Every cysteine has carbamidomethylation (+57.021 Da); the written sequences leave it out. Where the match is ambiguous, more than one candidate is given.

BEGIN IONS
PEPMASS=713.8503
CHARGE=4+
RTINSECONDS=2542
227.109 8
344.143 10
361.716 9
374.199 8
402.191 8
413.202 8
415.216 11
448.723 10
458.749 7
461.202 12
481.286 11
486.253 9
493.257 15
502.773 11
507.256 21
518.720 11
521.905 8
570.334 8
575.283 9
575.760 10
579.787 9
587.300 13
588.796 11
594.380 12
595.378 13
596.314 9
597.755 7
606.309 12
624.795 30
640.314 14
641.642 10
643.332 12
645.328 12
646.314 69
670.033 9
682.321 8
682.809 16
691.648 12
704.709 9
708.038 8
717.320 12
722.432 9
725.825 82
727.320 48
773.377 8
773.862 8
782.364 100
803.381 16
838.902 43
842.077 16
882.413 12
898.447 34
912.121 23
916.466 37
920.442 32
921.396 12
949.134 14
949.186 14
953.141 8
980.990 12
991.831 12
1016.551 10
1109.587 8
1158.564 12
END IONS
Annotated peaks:
921.396 y7
461.202 y7 2+
518.720 y8 2+ +D
624.795 y10 2+ +VL
682.321 y11 2+ +D
725.825 y12 2+ +S
782.364 y13 2+ +I
521.905 y13 3+
838.902 y14 2+ +I
920.442 y15 2+ +Y
646.314 y16 3+ +P
803.381 b7
402.191 b7 2+
916.466 b8 +L
507.256 b9 2+ +P
588.796 b10 2+ +Y
645.328 b11 2+ +I
717.320 y12-NH3 2+
773.377 y13-H2O 2+
773.862 y13-NH3 2+
413.202 b4-H2O
898.447 b8-H2O
1158.564 b10-H2O
579.787 b10-H2O 2+
415.216 int ISDV
486.253 int KEDL
Match: ETVTKEDLPYIISDVLDSHTYEER (0.90)
Chemical formula: C125H194N30O46
Theoretical neutral mass: 2851.3763 Da
Precursor error: -1.5 ppm
Matched intensity: 58%
Cleavages seen: 10 of 23
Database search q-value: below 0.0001
Neutral mass: 2851.372 Da
Order taken from the database: E1-D7, V15-L16, S18-R24

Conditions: The biological material was derived from Flavobacterium sp. F52. Recorded for this sample: strain: DSM2064 (UW101); material: whole cells; medium: minimal A medium with xyloglucan. Proteins were subjected to digestion with trypsin. MS instrument: Orbitrap Fusion.